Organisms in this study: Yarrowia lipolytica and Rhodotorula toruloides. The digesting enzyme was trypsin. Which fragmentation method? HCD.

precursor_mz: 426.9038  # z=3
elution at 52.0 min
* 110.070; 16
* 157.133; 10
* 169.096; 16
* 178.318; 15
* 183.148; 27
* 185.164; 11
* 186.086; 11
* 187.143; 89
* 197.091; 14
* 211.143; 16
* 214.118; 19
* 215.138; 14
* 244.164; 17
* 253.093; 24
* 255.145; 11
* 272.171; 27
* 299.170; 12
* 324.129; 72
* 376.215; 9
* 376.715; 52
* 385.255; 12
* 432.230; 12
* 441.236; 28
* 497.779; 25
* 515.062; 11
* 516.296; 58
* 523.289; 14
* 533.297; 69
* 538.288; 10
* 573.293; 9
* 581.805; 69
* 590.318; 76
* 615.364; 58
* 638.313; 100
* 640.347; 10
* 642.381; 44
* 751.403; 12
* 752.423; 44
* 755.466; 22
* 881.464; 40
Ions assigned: imm(H) (110.070), internal-IP-CO (183.148), internal-NA (186.086), b2-NH3 (197.091), internal-IP (211.143), b2 (214.118), y2-NH3 (255.145), y2 (272.171), internal-NAL (299.170), y6++ (376.715), y3 (385.255), y7-H2O++ (432.230), y7++ (441.236), y8++ (497.779), y4 (516.296), y9++ (533.297), y10-NH3++ (581.805), y10++ (590.318), y5 (615.364), y6 (752.423), y7 (881.464)
Call: VNALEHVMIPR (secure)
Molecular formula: C56H95N17O15S | Calculated mass: 1277.6914 Da | Precursor error: -1.4 ppm | Bond coverage: 9 of 10 | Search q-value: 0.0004 | Residues whose order the peaks leave open: P10-R11